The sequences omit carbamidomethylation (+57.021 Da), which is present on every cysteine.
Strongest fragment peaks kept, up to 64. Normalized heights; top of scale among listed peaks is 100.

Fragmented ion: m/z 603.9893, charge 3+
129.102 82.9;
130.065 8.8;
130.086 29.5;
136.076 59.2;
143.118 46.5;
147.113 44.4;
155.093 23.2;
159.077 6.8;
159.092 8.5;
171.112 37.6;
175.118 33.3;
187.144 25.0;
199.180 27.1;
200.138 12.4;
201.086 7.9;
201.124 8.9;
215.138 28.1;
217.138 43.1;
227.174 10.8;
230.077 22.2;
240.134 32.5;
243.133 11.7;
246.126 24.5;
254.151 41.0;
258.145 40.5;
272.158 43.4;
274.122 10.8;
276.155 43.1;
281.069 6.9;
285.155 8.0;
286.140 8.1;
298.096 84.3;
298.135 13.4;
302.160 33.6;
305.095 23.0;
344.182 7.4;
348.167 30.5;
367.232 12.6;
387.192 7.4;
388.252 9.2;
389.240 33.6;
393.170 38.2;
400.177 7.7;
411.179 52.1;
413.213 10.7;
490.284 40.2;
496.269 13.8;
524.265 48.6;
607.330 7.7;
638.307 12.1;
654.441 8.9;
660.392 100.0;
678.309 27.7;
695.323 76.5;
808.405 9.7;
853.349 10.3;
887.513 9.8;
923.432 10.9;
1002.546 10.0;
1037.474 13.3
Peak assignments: 147.113 [y1]; 276.155 [y2]; 389.240 [y3]; 490.284 [y4]; 660.392 [y6]; 887.513 [y8]; 1002.546 [y9]; 298.096 [b2]; 411.179 [b3]; 524.265 [b4]; 638.307 [b5]; 695.323 [b6]; 348.167 [b6^2+]; 808.405 [b7]; 923.432 [b8]; 1037.474 [b9]; 129.102 [y1-18]; 130.086 [y1-17]; 258.145 [y2-18]; 393.170 [b3-18]; 678.309 [b6-17]; 496.269 [a4]; 143.118 [GL-28 internal]; 171.112 [GL internal]; 187.144 [LT-28 internal]; 199.180 [LL-28 internal]; 215.138 [LT internal]; 227.174 [LL internal]; 230.077 [DN internal]; 243.133 [LE internal]; 246.126 [CL-28 internal]; 254.151 [GLT-18 internal]; 272.158 [GLT internal]; 274.122 [CL internal]; 285.155 [LNG internal]; 286.140 [GLD internal]; 344.182 [TLE internal]
Shortlist:
  HCLLNGLDNIGLTLEK [99%]
PTMs: only the fixed ones
Formula: C78H132N22O25S
Calculated mass: 1808.9455 Da
Mass error: +0.3 ppm
Matched intensity: 75%
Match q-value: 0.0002
Observed mass: 1808.946 Da
Residues the ladder does not order: H1-C2, G11-L12

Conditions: Species of origin: Hyphomicrobium sp. MC8b. Experimental condition: strain: MC8b; material: cells; medium: mineral minimal medium; time: exponential phase; genome: PRJEB40967. The proteins were cleaved with trypsin. Spectrometer: Q Exactive HF.